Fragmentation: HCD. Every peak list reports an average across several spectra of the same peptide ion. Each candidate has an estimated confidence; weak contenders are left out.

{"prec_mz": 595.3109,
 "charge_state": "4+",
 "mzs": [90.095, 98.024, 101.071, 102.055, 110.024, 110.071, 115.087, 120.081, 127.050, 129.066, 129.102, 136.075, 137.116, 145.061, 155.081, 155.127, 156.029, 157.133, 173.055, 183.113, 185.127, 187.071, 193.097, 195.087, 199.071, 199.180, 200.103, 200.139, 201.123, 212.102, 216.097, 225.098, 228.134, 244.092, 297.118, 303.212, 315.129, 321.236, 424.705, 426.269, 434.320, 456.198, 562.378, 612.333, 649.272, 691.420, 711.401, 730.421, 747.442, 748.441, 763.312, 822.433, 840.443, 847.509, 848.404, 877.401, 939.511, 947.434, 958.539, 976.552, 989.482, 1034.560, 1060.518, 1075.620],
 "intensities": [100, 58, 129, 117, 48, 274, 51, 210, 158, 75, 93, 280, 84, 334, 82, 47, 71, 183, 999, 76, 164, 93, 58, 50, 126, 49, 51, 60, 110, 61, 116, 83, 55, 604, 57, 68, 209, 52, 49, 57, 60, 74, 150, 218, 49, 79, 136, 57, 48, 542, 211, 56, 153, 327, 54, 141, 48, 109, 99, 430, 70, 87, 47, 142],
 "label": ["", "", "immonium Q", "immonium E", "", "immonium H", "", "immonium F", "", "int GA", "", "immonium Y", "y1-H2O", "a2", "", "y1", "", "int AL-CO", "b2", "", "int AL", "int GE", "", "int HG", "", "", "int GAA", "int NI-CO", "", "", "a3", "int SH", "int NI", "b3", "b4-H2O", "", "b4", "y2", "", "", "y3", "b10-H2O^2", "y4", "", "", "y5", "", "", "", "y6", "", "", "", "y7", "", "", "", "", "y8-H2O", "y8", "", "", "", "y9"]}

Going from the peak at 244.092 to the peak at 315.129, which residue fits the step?
The separation is 71.037, consistent with alanine (A) at residue mass 71.037.

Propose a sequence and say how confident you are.
DGAALGYSHGFNIVEVGEQIR[Label:13C(6)15N(4)]K[Label:13C(6)15N(2)], 99%

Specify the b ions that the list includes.
b2, b3 and b4.

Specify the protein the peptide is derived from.
Ketol-acid reductoisomerase (NADP(+)) (ilvC, P05793), residues 124 to 145.

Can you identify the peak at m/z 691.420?
m/z 691.420, ion y5, the last 5 residues (EQIRK), charge 1+.

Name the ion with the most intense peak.
m/z 173.055 is due to b2, that is, the first 2 residues (DG), charge 1+.